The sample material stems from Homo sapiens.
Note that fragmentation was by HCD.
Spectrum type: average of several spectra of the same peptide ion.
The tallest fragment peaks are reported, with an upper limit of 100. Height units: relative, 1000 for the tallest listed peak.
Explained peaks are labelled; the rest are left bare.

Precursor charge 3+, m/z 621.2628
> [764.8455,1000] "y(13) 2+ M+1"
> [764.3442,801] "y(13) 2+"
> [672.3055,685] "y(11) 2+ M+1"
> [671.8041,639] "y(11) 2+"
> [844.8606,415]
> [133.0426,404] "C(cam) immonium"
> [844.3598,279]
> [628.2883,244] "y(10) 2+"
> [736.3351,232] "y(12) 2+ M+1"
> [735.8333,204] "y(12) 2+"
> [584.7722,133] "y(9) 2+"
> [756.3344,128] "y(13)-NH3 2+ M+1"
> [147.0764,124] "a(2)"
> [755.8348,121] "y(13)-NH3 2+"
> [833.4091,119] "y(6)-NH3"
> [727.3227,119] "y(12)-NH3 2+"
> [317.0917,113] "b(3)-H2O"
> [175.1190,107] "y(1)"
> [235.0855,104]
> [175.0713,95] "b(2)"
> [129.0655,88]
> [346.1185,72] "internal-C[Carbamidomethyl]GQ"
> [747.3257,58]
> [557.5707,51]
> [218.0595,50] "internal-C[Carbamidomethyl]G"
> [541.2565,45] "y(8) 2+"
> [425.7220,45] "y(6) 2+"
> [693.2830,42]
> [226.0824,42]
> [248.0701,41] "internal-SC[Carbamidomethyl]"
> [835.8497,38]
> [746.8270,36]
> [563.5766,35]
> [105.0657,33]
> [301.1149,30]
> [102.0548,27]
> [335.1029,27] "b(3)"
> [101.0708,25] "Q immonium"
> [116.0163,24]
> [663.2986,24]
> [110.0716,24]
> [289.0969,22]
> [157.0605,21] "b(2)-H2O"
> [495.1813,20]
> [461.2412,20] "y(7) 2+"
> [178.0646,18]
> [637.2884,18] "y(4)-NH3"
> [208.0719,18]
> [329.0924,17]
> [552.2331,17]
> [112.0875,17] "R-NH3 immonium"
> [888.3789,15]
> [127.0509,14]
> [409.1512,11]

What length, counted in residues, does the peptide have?
Its length is 16 residues.

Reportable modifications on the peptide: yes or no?
Yes. Mods: carbamidomethylation on C3, carbamidomethylation on C9 and carbamidomethylation on C14.

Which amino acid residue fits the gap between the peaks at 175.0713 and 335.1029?
The gap amounts to 160.0316; the matching residue is cysteine (C) with carbamidomethylation at residue mass 160.0306.

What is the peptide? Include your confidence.
SSC[Carbamidomethyl]GQSSSC[Carbamidomethyl]APVYC[Carbamidomethyl]RR
Conf.: secure